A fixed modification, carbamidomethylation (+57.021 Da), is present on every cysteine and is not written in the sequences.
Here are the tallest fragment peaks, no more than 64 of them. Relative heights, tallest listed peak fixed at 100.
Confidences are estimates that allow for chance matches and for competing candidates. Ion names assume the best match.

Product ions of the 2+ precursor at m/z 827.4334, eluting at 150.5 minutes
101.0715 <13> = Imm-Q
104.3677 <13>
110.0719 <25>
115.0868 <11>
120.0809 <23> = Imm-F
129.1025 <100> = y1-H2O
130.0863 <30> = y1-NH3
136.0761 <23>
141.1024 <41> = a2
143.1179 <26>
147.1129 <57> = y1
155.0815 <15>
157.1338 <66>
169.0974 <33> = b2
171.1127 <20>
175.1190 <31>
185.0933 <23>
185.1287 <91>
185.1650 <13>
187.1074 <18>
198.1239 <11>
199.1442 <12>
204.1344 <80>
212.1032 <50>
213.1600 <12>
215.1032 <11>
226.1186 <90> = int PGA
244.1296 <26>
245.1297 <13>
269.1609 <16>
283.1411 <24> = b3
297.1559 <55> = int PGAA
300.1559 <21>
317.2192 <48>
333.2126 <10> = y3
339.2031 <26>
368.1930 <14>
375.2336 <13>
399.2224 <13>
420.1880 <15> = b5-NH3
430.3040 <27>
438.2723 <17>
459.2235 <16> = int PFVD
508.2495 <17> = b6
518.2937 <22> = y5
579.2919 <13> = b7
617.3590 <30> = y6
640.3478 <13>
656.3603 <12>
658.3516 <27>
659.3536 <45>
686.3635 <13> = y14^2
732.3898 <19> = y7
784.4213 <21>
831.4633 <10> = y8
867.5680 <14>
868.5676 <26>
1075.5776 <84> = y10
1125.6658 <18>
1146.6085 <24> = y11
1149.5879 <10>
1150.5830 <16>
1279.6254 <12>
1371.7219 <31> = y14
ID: APNPGAAPFVDVGQSVK
Match confidence: confident, 99%
Precursor error: +0.0 ppm
Explained intensity: 43%
Cleavages seen: 10 of 16
Neutral mass: 1652.852 Da
Residues the ladder does not order: A1-P2, P4-A6, P8-F9, G13-Q14, S15-V16
Likely interfering peptide: ALVDKEQPQLVILGK [z=2] - 185.1287 (b2), 204.1344 (y2), 317.2192 (y3), 399.2224 (b4), 430.3040 (y4), 656.3603 (b6), 784.4213 (b7), 867.5680 (y8)

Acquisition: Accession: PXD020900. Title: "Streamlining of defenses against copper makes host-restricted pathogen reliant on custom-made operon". Species of origin: Bordetella bronchiseptica. Recorded for this sample: material: cells; medium: Stainer-Scholte medium. Digestion protease: trypsin. The measurements were made on Q Exactive.